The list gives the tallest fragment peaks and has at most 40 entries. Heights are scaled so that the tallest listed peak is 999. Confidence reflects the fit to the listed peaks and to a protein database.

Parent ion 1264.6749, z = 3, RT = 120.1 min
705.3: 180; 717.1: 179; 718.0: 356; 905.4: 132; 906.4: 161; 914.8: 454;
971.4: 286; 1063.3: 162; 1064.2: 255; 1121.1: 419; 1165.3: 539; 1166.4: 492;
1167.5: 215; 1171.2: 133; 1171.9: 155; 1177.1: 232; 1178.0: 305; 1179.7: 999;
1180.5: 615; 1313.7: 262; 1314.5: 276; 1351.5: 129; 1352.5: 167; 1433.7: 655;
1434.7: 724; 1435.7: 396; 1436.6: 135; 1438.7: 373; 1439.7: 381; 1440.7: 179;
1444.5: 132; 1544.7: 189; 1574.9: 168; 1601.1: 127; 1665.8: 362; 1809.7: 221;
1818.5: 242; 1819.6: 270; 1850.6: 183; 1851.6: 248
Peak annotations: 705.3 is y4+, 905.4 is y6+ +SI, 1351.5 is y11+, 1438.7 is y12+ +S, 1665.8 is y14+ +NI, 1179.7 is y21++, 1314.5 is y24++ +PGN(deam), 1434.7 is b9+, 718.0 is b9++, 914.8 is b13++, 971.4 is b14++ +I, 1064.2 is b16++ +GQ, 1121.1 is b17++ +N, 1178.0 is b18++ +I, 1444.5 is b24++, 1544.7 is b26++ +SI, 1601.1 is b27++ +L, 1435.7 is b9+ isotope, 1439.7 is y12+ isotope
Sequences that fit:
#1 (tmt)-TGQEYK(tmt)PGN(deam)PPAEIGQNISSNSSASILESK(tmt) 0.55
#2 (tmt)-TGQ(deam)EYK(tmt)PGNPPAEIGQNISSNSSASILESK(tmt) 0.15
#3 (tmt)-TGQEYK(tmt)PGNPPAEIGQNISSNSSASILESK(tmt) selected as M+1 0.10
Protein: Bifunctional glutamate/proline--tRNA ligase (EPRS1, P07814)
Position in protein: 795-824
Measured neutral mass: 3791.003 Da

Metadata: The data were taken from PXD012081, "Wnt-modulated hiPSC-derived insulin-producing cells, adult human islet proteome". Origin (species): Homo sapiens. Sample details: run type: fraction series; material: hiPSC-derived pancreatic endocrine cells and adult pancreatic islets (mixed in TMT pool); extract: basic pH reversed-phase peptide fraction. Peptides were generated by digestion with trypsin. MS2 spectra: CID, acquired on Orbitrap Fusion. Fragments were measured at unit resolution, so match them within 0.5 m/z.